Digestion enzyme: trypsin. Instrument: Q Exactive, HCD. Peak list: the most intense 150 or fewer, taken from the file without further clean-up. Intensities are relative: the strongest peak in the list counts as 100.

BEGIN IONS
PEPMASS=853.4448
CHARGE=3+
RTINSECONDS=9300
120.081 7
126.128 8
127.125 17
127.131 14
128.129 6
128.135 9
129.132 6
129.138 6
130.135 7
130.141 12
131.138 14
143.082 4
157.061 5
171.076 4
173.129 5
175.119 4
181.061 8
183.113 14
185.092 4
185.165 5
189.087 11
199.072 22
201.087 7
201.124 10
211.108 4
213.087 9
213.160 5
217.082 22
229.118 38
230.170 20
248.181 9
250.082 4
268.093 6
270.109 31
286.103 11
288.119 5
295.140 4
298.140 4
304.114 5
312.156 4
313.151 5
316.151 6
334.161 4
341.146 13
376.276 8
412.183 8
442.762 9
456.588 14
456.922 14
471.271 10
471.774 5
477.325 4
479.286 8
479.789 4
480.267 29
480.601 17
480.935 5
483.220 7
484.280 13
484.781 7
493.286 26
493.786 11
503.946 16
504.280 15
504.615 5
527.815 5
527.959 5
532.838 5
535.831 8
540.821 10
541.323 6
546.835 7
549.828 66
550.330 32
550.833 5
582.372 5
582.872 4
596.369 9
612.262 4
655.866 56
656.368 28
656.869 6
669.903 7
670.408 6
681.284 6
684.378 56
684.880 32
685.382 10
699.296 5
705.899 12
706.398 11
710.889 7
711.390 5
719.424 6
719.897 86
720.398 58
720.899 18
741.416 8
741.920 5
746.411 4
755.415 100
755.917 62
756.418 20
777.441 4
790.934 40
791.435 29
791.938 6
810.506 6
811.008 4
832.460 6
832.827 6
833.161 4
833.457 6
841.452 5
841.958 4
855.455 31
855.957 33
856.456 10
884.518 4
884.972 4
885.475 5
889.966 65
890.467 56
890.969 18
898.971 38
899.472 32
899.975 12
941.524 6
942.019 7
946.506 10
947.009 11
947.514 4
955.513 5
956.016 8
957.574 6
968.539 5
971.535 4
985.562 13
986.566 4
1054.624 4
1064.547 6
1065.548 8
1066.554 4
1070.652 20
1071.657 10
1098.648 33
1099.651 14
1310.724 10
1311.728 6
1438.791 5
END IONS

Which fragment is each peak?
126.13 reporter, 127.13 reporter, 127.13 reporter, 128.13 reporter, 128.14 reporter, 129.13 reporter, 129.14 reporter, 130.14 reporter, 130.14 reporter, 131.14 reporter, 143.08 internal-AA, 173.13 internal-SL-CO, 183.11 internal-SL-H2O, 185.09 internal-PD-CO, 185.17 internal-LV-CO, 189.09 internal-ES-CO, 199.07 internal-ES-H2O, 201.09 internal-AE, 201.12 internal-SL, 213.09 internal-PD, 213.16 internal-LV, 217.08 internal-ES, 229.12 y2-H2O+, 230.17 cleaved tag, 270.11 internal-PDG, 286.10 internal-ESS-H2O, 288.12 internal-AES, 304.11 internal-ESS, 316.15 y3-H2O+, 334.16 y3+, 341.15 internal-PDGA, 412.18 internal-PDGAA, 442.76 b7++, 483.22 internal-PDGAAA, 484.28 b8-H2O++, 484.78 b8-H2O++ iso1, 493.29 b8++, 493.79 b8++ iso1, 540.82 b9-H2O++, 541.32 b9-H2O++ iso1, 549.83 b9++, 550.33 b9++ iso1, 550.83 b9++ iso2, 655.87 b11++, 656.37 b11++ iso1, 656.87 b11++ iso2, 684.38 b12++, 684.88 b12++ iso1, 685.38 b12++ iso2, 710.89 b13-H2O++, 711.39 b13-H2O++ iso1, 719.90 b13++, 720.40 b13++ iso1, 720.90 b13++ iso2, 746.41 b14-H2O++, 755.42 b14++, 755.92 b14++ iso1, 756.42 b14++ iso2, 790.93 b15++, 791.44 b15++ iso1, 791.94 b15++ iso2, 855.46 b16++, 855.96 b16++ iso1, 856.46 b16++ iso2, 884.52 b7+, 889.97 b17-H2O++, 890.47 b17-H2O++ iso1, 890.97 b17-H2O++ iso2, 898.97 b17++, 899.47 b17++ iso1, 899.98 b17++ iso2, 946.51 b18-H2O++, 947.01 b18-H2O++ iso1, 947.51 b18-H2O++ iso2, 955.51 b18++, 956.02 b18++ iso1, 957.57 a8+, 968.54 b8-NH3+, 985.56 b8+, 986.57 b8+ iso1, 1070.65 a9+, 1071.66 a9+ iso1, 1098.65 b9+, 1099.65 b9+ iso1, 1310.72 b11+, 1311.73 b11+ iso1, 1438.79 b13+

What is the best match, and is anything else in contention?
#1 (tmt)-RTGPAATTLPDGAAAESLVESSEV [very high, 99%]